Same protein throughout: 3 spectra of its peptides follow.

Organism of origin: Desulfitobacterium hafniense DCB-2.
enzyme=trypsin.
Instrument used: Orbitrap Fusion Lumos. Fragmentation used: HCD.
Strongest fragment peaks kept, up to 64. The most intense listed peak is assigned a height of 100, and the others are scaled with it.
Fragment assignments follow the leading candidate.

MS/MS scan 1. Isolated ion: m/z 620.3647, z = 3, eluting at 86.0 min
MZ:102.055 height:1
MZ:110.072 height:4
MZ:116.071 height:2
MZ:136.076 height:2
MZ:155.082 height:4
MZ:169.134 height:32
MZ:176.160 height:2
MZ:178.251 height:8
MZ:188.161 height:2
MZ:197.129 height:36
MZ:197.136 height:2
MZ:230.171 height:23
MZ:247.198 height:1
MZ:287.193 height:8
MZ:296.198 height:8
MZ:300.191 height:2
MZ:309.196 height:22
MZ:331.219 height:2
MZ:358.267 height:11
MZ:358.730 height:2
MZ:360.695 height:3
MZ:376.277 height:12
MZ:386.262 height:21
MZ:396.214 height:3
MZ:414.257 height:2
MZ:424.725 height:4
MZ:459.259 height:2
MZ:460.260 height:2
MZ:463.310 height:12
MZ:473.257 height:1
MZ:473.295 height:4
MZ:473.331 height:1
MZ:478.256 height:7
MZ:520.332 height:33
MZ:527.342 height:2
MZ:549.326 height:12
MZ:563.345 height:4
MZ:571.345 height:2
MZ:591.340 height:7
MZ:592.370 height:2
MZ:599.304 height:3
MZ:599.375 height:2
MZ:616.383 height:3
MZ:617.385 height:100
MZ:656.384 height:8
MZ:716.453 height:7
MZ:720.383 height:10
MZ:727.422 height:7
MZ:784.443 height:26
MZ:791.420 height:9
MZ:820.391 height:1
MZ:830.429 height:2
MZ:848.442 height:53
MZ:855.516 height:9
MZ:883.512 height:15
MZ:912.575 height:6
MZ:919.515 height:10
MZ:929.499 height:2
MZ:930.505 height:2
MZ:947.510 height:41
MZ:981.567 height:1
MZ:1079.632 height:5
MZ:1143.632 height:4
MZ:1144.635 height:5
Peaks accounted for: 376.277 = y1, 463.310 = y2, 520.332 = y3, 617.385 = y4, 309.196 = y4++, 716.453 = y5, 358.730 = y5++, 912.575 = y7, 331.219 = b1, 478.256 = b2, 591.340 = b3, 720.383 = b4, 791.420 = b5, 848.442 = b6, 947.510 = b7, 1143.632 = b9, 358.267 = y1-H2O, 599.375 = y4-H2O, 300.191 = y4-H2O++, 414.257 = b2-CH4SO, 527.342 = b3-CH4SO, 656.384 = b4-CH4SO, 727.422 = b5-CH4SO, 784.443 = b6-CH4SO, 830.429 = b6-H2O, 883.512 = b7-CH4SO, 929.499 = b7-H2O, 1079.632 = b9-CH4SO, 563.345 = a3, 919.515 = a7, 155.082 = internal-PG, 169.134 = internal-VP-CO, 197.129 = internal-VP, 296.198 = internal-VPV, 102.055 = imm. E, 230.171 = intact tag, 930.505 = b7-H2O isotope, 1144.635 = b9 isotope
Candidates, best first:
* (tmt)-TM(ox)IEAGVPVVPGSK(tmt)	99%

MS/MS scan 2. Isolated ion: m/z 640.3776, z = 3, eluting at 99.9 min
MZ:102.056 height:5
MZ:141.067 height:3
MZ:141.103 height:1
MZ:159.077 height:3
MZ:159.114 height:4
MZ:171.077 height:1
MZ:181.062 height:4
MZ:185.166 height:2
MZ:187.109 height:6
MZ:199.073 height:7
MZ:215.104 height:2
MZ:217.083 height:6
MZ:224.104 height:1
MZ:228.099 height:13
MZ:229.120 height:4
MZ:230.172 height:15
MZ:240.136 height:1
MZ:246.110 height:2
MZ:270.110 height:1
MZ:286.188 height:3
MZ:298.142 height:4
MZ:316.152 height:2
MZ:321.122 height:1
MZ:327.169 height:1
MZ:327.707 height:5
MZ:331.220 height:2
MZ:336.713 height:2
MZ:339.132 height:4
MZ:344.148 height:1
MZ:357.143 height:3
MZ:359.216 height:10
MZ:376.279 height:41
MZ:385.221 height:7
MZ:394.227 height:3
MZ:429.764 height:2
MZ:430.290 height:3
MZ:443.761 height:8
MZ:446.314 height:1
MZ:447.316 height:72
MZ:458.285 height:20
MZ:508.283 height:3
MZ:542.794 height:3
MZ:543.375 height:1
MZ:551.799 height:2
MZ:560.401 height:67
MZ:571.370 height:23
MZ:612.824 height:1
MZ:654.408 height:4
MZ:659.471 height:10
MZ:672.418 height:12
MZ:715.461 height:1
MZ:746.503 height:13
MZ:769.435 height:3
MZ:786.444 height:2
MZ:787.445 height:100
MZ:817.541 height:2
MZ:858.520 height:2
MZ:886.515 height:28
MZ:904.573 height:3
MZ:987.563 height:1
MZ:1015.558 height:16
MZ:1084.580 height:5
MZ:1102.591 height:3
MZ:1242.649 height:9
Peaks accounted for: 376.279 = y1, 447.316 = y2, 560.401 = y3, 659.471 = y4, 746.503 = y5, 817.541 = y6, 904.573 = y7, 359.216 = b1, 458.285 = b2, 571.370 = b3, 672.418 = b4, 787.445 = b5, 886.515 = b6, 1015.558 = b7, 1102.591 = b8, 654.408 = b4-H2O, 769.435 = b5-H2O, 1084.580 = b8-H2O, 1242.649 = b10-H2O, 331.220 = a1, 430.290 = a2, 543.375 = a3, 858.520 = a6, 987.563 = a7, 141.067 = internal-SA-H2O, 159.077 = internal-SA, 159.114 = internal-SV-CO, 187.109 = internal-SV, 199.073 = internal-TD-H2O, 215.104 = internal-DV, 217.083 = internal-TD, 228.099 = internal-SAS-H2O, 229.120 = internal-VE, 246.110 = internal-SAS, 298.142 = internal-TDV-H2O, 316.152 = internal-TDV, 344.148 = internal-DVE, 102.056 = imm. E, 230.172 = intact tag
Candidates, best first:
* (tmt)-EVLTDVESASVLAK(tmt)	99%

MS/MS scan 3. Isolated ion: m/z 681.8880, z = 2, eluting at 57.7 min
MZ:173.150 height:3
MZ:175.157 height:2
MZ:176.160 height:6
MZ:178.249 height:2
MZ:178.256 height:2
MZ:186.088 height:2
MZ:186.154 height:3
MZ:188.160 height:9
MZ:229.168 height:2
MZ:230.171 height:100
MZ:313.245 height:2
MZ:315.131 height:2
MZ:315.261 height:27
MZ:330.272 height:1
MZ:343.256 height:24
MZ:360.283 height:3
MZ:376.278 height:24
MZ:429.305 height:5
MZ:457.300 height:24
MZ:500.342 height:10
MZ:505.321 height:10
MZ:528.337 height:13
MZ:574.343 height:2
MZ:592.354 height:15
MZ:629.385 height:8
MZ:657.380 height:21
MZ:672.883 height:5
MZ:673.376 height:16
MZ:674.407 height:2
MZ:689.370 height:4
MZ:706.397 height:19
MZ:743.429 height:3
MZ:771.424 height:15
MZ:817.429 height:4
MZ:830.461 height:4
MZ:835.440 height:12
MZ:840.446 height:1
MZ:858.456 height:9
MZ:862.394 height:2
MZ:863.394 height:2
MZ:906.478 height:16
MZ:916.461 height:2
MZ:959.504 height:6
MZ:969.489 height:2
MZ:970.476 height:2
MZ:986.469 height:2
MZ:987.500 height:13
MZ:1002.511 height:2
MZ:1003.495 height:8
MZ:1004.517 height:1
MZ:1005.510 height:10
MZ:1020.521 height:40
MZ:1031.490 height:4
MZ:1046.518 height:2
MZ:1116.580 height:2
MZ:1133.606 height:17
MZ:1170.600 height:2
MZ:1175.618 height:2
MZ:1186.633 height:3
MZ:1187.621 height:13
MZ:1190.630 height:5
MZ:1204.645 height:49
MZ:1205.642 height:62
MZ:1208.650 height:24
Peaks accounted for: 376.278 = y1, 505.321 = y2, 592.354 = y3, 706.397 = y4, 835.440 = y5, 906.478 = y6, 1020.521 = y7, 343.256 = b1, 457.300 = b2, 528.337 = b3, 657.380 = b4, 771.424 = b5, 858.456 = b6, 987.500 = b7, 574.343 = y3-H2O, 689.370 = y4-NH3, 817.429 = y5-H2O, 1002.511 = y7-H2O, 1003.495 = y7-NH3, 840.446 = b6-H2O, 969.489 = b7-H2O, 970.476 = b7-NH3, 315.261 = a1, 429.305 = a2, 500.342 = a3, 629.385 = a4, 743.429 = a5, 830.461 = a6, 959.504 = a7, 672.883 = prec-H2O++, 673.376 = prec-NH3++, 186.088 = internal-NA, 315.131 = internal-NAE, 230.171 = intact tag
Candidates, best first:
* (tmt)-INAENSEK(tmt)	99%

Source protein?
Biotin carboxylase (Dhaf_3507, B8FQ64).

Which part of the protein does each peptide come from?
TMIEAGVPVVPGSK (122-135), EVLTDVESASVLAK (136-149), INAENSEK (339-346).

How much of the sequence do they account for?
The protein has 448 residues and they cover 36 of them (8%).